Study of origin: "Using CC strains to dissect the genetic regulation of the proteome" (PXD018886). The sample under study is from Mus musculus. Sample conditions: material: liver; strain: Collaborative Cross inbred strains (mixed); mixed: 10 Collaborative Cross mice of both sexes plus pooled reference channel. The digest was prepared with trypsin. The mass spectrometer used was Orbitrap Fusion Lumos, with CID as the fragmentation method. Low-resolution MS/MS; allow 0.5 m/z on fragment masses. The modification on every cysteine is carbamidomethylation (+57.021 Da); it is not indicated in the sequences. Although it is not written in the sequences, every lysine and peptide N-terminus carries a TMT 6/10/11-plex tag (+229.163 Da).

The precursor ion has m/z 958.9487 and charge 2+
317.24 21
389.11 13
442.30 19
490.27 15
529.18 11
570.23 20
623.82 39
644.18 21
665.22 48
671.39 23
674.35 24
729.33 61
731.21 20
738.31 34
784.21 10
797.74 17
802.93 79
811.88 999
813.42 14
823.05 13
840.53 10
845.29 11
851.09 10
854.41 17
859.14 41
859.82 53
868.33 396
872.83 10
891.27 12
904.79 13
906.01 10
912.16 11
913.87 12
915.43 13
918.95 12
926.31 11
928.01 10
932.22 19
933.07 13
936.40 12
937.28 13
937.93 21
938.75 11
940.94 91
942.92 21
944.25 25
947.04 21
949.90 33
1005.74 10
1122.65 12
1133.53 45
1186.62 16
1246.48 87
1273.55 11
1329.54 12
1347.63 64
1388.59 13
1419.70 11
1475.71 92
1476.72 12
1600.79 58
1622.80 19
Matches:
* SPDDSCNQLTQFLY: 99%
Precursor mass error: +0.2 ppm | Explained intensity: 16% | Protein: Glycogen [starch] synthase, liver (Gys2, Q8VCB3) | Residues: 559-572 | Observed mass: 1915.883 Da | Specificity: one end was not made by the enzyme | Order not shown by the fragments: P2-Q8, L13-Y14
Fragment matches: {"317.24": "b1", "442.30": "y3", "671.39": "y5", "949.90": "p-H2O++", "1133.53": "b8", "1246.48": "b9", "1347.63": "b10", "1475.71": "b11", "1476.72": "b11 M+1", "1600.79": "y13", "1622.80": "b12"}